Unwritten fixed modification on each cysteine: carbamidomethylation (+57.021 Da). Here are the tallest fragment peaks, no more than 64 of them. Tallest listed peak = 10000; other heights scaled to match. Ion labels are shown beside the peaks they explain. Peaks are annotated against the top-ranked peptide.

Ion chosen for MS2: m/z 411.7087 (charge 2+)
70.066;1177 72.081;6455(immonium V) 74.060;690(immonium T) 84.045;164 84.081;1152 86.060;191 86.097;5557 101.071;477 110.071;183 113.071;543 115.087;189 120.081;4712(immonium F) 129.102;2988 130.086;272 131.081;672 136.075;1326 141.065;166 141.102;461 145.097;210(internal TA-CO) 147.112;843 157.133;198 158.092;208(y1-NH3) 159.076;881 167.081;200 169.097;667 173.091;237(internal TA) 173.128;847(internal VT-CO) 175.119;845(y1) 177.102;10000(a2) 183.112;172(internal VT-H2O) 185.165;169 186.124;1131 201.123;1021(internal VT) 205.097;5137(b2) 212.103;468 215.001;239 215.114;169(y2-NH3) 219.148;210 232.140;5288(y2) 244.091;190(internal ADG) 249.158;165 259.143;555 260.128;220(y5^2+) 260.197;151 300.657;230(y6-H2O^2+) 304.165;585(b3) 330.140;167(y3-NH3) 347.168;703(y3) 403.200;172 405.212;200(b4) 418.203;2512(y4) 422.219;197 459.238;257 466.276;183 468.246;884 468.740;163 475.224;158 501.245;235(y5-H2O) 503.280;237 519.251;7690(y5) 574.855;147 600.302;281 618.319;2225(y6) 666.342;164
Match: GFVTADGR
Match probability: 99%
Modified residues: none
Molecular formula: C35H55N11O12
Theoretical neutral mass: 821.4032 Da
Precursor mass error: -0.4 ppm
Intensity explained: 68%
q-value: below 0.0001

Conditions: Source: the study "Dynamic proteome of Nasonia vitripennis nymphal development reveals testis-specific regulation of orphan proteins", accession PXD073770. Organism(s): Nasonia vitripennis. Protein digestion was performed with trypsin. Spectra from Q Exactive HF.